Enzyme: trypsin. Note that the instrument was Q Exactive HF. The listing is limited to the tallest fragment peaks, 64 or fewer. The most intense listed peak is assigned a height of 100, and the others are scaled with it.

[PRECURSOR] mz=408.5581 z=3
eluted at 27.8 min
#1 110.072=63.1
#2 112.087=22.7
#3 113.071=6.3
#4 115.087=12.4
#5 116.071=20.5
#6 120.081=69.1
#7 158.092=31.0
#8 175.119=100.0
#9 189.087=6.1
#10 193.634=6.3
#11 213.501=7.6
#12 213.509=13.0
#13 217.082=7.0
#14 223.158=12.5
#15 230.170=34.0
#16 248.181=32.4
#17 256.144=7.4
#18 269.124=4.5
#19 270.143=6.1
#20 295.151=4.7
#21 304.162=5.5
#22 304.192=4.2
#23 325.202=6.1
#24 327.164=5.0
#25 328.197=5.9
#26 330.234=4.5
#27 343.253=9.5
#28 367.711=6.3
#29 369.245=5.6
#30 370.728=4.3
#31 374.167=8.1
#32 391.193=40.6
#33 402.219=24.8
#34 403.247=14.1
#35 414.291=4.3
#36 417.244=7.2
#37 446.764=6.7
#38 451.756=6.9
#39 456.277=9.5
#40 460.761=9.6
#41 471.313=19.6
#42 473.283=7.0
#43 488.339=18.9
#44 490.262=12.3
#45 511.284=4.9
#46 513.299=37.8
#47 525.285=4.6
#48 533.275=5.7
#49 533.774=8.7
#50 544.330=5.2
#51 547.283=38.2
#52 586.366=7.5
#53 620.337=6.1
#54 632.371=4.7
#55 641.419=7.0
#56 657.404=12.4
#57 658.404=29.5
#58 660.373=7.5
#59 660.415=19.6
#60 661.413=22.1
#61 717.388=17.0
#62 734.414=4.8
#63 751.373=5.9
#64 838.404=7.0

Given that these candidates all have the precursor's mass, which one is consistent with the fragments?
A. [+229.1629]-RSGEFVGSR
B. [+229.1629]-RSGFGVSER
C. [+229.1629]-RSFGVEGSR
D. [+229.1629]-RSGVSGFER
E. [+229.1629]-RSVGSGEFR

Choice B ([+229.1629]-RSGFGVSER).

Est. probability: 99%
Ion assignments:
mz,ion
175.119,y1
304.162,y2
391.193,y3
490.262,y4
547.283,y5
751.373,y7
838.404,y8
734.414,b5
367.711,b5++
417.244,b6++
460.761,b7++
525.285,b8++
158.092,y1-NH3
374.167,y3-NH3
456.277,b2-NH3
513.299,b3-NH3
660.373,b4-NH3
717.388,b5-NH3
451.756,b7-H2O++
189.087,internal SE-CO
217.082,internal SE
112.087,Imm-R-NH3
120.081,Imm-F
230.170,intact tag